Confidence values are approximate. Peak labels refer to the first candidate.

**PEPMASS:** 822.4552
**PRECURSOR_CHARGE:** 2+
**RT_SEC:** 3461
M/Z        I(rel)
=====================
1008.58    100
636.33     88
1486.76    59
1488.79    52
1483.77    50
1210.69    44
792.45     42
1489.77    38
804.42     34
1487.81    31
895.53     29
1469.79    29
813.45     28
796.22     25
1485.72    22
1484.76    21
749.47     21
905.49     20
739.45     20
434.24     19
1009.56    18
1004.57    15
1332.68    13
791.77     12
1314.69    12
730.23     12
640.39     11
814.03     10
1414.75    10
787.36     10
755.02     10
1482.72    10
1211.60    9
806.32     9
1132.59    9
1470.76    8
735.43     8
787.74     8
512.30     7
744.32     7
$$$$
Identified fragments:
434.24  b1
512.30  y4
636.33  b3
640.39  y5
735.43  b11 2+
739.45  y6
749.47  b4
806.32  b5
813.45  precursor-H2O 2+
895.53  y8
905.49  b6
1004.57  b7
1008.58  y9
1009.56  y9 13C
1132.59  b8
1210.69  y11
1211.60  y11 13C
1314.69  b10-H2O
1332.68  b10
1469.79  b11
1470.76  b11 13C
What it could be:
* (+304.21)-ESDIGVVQSLHR (confidence 99%)
Chemical formula: C64[13C]7H119N19[15N]2O23
Calculated mass: 1642.8963 Da
Mass error: -0.3 ppm
Intensity explained: 53%
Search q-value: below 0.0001
Species: Streptomyces formicae
Neutral mass: 1642.896 Da

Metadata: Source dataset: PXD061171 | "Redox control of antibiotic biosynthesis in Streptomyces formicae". Sampled organism(s): Streptomyces formicae. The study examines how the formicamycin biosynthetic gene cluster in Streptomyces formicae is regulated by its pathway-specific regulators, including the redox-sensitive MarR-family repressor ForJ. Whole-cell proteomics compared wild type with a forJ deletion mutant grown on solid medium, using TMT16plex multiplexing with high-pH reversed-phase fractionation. Sample details: material: whole-cell biomass; medium: SFM agar; time: 5 days growth. Proteolysis was carried out with trypsin. The peptide ions were fragmented by CID; the mass spectrometer was Orbitrap Eclipse. Fragment masses are of low resolution, good to about 0.5 m/z.